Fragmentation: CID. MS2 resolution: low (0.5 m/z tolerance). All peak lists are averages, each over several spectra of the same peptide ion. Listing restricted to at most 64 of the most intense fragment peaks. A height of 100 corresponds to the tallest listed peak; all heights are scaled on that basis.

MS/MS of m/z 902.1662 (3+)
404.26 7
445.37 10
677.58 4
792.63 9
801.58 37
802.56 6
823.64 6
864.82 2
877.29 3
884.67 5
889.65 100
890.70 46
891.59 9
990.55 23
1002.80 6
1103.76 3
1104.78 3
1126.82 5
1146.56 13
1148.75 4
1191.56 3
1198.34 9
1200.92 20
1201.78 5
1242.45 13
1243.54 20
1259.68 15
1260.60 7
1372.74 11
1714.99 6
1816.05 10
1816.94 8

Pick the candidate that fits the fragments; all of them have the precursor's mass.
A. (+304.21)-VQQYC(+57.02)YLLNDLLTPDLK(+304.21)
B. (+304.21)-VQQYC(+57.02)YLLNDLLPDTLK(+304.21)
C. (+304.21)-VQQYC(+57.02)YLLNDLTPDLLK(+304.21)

C - (+304.21)-VQQYC(+57.02)YLLNDLTPDLLK(+304.21). The number of matched b and y ions is 9 for A, 9 for B and 13 for C.

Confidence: 0.99
Peak identities:
| m/z | ion |
|---|---|
| 677.58 | y3 |
| 792.63 | y4 |
| 889.65 | y5 |
| 445.37 | y5^2 |
| 990.55 | y6 |
| 1103.76 | y7 |
| 404.26 | b1 |
| 823.64 | b4 |
| 1146.56 | b6 |
| 1259.68 | b7 |
| 1372.74 | b8 |
| 801.58 | b10^2 |
| 1714.99 | b11 |
| 1816.05 | b12 |
| 890.70 | y5+i |
| 1260.60 | b7+i |
| 1816.94 | b12+i |